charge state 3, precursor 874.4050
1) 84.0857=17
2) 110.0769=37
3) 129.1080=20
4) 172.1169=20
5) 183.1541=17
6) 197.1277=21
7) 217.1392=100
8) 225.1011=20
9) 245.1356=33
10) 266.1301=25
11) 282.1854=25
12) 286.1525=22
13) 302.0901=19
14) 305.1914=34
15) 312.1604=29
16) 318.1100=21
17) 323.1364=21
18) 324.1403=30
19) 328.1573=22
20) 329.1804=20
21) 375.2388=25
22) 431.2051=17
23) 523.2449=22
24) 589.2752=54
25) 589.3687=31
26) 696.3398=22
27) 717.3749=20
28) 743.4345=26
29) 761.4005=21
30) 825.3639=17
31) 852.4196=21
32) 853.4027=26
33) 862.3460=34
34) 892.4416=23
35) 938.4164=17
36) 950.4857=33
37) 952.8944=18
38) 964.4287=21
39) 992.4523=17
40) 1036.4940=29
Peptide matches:
1. MIVDAGHEVGAHGYSHENPIAMSAK 0.60
Neutral mass: 2620.193 Da
Ions assigned:
1) 84.0857=17 unassigned
2) 110.0769=37 unassigned
3) 129.1080=20 unassigned
4) 172.1169=20 unassigned
5) 183.1541=17 unassigned
6) 197.1277=21 unassigned
7) 217.1392=100 a2
8) 225.1011=20 unassigned
9) 245.1356=33 b2
10) 266.1301=25 AGH internal
11) 282.1854=25 PIA internal
12) 286.1525=22 unassigned
13) 302.0901=19 unassigned
14) 305.1914=34 y3
15) 312.1604=29 unassigned
16) 318.1100=21 unassigned
17) 323.1364=21 unassigned
18) 324.1403=30 GHE internal
19) 328.1573=22 unassigned
20) 329.1804=20 unassigned
21) 375.2388=25 unassigned
22) 431.2051=17 unassigned
23) 523.2449=22 unassigned
24) 589.2752=54 unassigned
25) 589.3687=31 unassigned
26) 696.3398=22 unassigned
27) 717.3749=20 y7
28) 743.4345=26 unassigned
29) 761.4005=21 unassigned
30) 825.3639=17 unassigned
31) 852.4196=21 unassigned
32) 853.4027=26 b8
33) 862.3460=34 unassigned
34) 892.4416=23 unassigned
35) 938.4164=17 unassigned
36) 950.4857=33 unassigned
37) 952.8944=18 b18 2+
38) 964.4287=21 unassigned
39) 992.4523=17 b19-H2O 2+
40) 1036.4940=29 unassigned

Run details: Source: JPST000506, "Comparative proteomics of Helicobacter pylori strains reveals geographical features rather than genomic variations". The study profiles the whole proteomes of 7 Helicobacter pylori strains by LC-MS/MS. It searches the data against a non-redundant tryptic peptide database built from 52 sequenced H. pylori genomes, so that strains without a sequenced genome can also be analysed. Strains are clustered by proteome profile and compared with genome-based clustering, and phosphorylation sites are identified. The enzyme used for digestion was trypsin.